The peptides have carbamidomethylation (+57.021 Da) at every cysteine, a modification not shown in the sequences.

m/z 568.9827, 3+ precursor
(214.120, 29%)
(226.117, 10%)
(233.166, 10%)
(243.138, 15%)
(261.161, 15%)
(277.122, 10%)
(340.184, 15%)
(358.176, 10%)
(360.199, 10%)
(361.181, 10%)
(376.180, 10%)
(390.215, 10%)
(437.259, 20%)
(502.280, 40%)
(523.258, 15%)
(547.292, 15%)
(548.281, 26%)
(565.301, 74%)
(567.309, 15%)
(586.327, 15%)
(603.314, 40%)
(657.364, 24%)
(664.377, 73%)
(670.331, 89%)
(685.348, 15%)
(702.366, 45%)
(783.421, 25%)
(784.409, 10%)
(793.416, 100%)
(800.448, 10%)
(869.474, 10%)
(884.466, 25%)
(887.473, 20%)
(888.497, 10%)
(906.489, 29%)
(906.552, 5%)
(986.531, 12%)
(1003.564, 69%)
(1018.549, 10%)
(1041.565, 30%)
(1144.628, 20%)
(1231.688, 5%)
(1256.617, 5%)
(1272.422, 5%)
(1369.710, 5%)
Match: VNLFEVPLEVQYVR
Reliability: 99%
Runners-up: none close
Formula: C80H125N19O22 | Theoretical neutral mass: 1703.9247 Da | Bond coverage: 8 of 13 | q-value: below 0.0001 | Observed mass: 1703.926 Da | Residues whose order the peaks leave open: V1-N2, L3-F4, Q11-R14
Explained peaks: {"b2": 214.120, "internal LF-CO": 233.166, "internal LF": 261.161, "internal PLE": 340.184, "y8++": 502.280, "y4-NH3": 548.281, "y4": 565.301, "b5": 603.314, "y5": 664.377, "b6-NH3": 685.348, "y6": 793.416, "y7-H2O": 888.497, "y7": 906.489, "y8-NH3": 986.531, "y8": 1003.564, "b9": 1041.565, "y10": 1231.688}

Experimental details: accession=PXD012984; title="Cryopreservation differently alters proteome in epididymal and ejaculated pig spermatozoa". Sample from Sus scrofa domesticus. Experimental condition: material: spermatozoa. Digestion enzyme: trypsin. Acquisition was done on TripleTOF 5600.